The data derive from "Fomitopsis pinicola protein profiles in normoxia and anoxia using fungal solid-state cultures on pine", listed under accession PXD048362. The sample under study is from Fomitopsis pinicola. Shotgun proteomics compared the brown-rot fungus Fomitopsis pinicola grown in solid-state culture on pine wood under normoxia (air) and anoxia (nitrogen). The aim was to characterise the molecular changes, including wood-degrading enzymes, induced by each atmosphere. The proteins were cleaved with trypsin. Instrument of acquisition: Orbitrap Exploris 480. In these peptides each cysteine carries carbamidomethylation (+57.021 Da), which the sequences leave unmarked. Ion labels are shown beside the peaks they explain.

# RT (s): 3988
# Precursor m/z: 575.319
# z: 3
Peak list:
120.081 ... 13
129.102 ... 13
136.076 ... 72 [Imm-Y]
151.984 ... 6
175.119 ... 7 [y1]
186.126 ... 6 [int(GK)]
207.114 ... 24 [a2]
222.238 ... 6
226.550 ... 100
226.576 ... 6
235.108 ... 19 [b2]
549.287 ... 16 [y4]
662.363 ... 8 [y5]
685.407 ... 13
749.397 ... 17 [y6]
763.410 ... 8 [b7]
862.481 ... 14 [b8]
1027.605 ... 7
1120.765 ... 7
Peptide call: YALTGKEVLSIVM(+15.99)QR
Estimated confidence: 99%
PTMs: oxidation on M13 | Molecular formula: C76H130N20O23S | Calculated monoisotopic mass: 1722.9338 Da | Explained intensity: 53% | Measured neutral mass: 1722.935 Da | Stretches of unproven order: Y1-A2, L3-E7, V12-Q14